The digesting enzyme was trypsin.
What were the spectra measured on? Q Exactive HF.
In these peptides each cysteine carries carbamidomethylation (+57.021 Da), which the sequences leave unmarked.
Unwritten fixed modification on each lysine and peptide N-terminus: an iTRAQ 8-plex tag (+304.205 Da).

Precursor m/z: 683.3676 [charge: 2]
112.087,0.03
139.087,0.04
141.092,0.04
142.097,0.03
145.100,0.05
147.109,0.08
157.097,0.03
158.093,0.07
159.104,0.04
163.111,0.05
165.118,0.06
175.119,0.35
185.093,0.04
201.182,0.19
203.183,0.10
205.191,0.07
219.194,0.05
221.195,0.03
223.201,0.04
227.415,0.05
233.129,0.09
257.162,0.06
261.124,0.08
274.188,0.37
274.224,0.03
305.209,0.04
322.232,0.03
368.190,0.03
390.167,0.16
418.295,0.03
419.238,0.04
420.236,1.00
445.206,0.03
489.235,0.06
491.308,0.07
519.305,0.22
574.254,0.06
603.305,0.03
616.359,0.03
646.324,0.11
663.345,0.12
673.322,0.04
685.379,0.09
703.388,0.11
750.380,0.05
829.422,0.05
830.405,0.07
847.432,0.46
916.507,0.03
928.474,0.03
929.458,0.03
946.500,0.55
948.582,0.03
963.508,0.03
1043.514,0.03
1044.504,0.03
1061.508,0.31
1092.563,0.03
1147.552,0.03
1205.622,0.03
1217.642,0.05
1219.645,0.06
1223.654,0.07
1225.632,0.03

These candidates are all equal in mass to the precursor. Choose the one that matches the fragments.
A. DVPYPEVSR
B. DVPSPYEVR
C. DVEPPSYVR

Answer: B
Matching the b and y ions to the spectrum gives 7 for A, 12 for B and 7 for C.

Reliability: high
Ions assigned: 420.236 = b1, 946.500 = y8, 847.432 = y7, 274.188 = y2, 175.119 = y1, 519.305 = b2, 390.167 = internal PYE, 663.345 = y5, 703.388 = b4, 646.324 = y5-NH3, 685.379 = b4-H2O, 233.129 = internal PY-CO, 261.124 = internal PY, 830.405 = y7-NH3, 491.308 = a2, 158.093 = y1-NH3, 489.235 = internal PYEV, 574.254 = internal PSPYE, 257.162 = y2-NH3, 829.422 = y7-H2O, 750.380 = y6, 185.093 = internal PS, 673.322 = internal PSPYEV, 157.097 = internal PS-CO, 112.087 = imm(R-NH3), 445.206 = internal PSPY, 616.359 = b3, 1092.563 = b7, 963.508 = b6